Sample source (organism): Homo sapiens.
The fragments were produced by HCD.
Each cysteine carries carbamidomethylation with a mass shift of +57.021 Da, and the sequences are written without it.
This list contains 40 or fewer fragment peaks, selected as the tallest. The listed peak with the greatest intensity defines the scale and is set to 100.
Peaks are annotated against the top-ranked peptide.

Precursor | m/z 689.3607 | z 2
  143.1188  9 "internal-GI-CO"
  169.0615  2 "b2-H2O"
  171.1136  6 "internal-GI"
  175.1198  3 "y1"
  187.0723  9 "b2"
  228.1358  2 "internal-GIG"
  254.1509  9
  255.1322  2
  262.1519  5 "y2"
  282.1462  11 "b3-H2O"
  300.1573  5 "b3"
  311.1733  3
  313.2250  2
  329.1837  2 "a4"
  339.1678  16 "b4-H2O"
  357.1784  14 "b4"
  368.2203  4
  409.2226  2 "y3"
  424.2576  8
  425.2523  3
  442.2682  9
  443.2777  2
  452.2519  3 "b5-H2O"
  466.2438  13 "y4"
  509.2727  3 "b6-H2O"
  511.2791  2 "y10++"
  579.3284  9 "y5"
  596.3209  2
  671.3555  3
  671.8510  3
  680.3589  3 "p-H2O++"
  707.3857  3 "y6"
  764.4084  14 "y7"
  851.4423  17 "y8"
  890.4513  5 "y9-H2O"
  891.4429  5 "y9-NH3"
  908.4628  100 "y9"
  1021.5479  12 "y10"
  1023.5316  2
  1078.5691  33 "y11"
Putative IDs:
* EGIGIGSGQLGFSR: confident
Mods: none
Molecular formula: C59H96N18O20
Mass error: +1.5 ppm
Intensity explained: 85%
Cleavages seen: 12 of 13
Protein match: Epsin-3 (EPN3, Q9H201)
Location: 157-170
Species: Homo sapiens
Neutral mass: 1376.707 Da
Order taken from the database: E1-G2